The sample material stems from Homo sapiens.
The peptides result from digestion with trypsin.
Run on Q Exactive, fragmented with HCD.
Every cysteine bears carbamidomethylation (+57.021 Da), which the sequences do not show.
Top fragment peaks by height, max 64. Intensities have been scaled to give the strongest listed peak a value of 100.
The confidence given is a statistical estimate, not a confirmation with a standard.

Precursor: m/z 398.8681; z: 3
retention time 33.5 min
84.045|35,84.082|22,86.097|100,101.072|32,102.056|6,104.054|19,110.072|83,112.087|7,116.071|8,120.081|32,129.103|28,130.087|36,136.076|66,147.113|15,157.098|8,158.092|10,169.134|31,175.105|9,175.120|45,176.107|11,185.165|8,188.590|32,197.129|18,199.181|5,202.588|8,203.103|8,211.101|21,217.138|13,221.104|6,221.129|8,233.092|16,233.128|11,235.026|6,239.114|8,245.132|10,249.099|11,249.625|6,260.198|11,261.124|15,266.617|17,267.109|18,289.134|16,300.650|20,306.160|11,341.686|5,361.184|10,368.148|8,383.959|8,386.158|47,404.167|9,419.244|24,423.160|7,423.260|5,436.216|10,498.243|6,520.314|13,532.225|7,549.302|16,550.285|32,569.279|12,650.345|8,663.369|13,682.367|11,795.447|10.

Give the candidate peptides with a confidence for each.
HEHQLMLMR (secure, 99%)

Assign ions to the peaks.
y1 at 175.120, y2 at 306.160, y3 at 419.244, y4 at 550.285, y5 at 663.369, b2 at 267.109, b3 at 404.167, b3(2+) at 202.588, b4 at 532.225, b4(2+) at 266.617, y1-NH3 at 158.092, y2-NH3 at 289.134, b2-H2O at 249.099, b3-H2O at 386.158, b7-H2O(2+) at 436.216, a2 at 239.114, int LM-CO at 217.138, int LM at 245.132, imm(E-H2O) at 84.045, imm(L/I) at 86.097, imm(Q) at 101.072, imm(E) at 102.056, imm(M) at 104.054, imm(H) at 110.072, imm(R-NH3) at 112.087

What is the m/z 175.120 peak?
mz=175.120; ion=y1; description=the last residue (R), charge 1+